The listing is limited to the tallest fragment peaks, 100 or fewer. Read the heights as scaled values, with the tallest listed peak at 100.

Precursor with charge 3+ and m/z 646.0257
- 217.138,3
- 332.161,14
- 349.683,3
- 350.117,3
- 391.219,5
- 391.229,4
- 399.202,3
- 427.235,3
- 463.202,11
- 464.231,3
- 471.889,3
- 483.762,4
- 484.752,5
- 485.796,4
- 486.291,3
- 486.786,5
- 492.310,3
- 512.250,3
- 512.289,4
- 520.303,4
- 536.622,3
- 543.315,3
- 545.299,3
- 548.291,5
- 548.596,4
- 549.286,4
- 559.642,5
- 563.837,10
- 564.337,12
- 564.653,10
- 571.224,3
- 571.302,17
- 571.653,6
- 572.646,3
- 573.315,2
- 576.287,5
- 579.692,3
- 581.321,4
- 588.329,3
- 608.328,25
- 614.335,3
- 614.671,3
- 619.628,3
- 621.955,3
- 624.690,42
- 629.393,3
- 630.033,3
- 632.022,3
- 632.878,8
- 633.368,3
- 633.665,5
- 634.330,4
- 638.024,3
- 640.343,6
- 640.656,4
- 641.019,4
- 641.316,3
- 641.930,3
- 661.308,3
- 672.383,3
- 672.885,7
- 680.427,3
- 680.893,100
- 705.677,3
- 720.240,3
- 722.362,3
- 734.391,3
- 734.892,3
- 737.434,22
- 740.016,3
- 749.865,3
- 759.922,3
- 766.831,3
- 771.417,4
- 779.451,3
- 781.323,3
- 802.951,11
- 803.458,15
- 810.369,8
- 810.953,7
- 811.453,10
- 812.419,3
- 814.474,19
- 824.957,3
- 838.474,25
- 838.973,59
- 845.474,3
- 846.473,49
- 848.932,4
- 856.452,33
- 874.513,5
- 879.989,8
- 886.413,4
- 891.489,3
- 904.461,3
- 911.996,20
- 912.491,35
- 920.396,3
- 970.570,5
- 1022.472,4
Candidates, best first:
  IMSMLPHRPPFLLIDR [confident, 99%]
PTMs: none
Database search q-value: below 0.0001
Protein: Multifunctional fusion protein (lpxC, A0AAC9D2R4)
Neutral mass: 1935.055 Da
Stretches of unproven order: P6-H7, P9-F11, L12-R16
Peak labels:
217.138 a(2)
332.161 b(3)
350.117 int. MSM
391.219 int. PHR
463.202 b(4)
548.291 a(5)
563.837 y(9)^2
564.337 y(9)^2 13C
564.653 y(14)^3
576.287 b(5)
608.328 y(15)^3
629.393 y(5)
640.343 precursor-NH3^3
672.383 y(11)-NH3^2
680.893 y(11)^2
737.434 y(12)^2
802.951 y(13)^2
803.458 y(13)^2 13C
846.473 y(14)^2
911.996 y(15)^2
912.491 y(15)^2 13C
970.570 y(8)

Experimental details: The sample was prepared from Flavobacterium sp. F52. Recorded for this sample: material: whole cells; medium: minimal A medium with glucose. Digest: trypsin. Run on Orbitrap Fusion.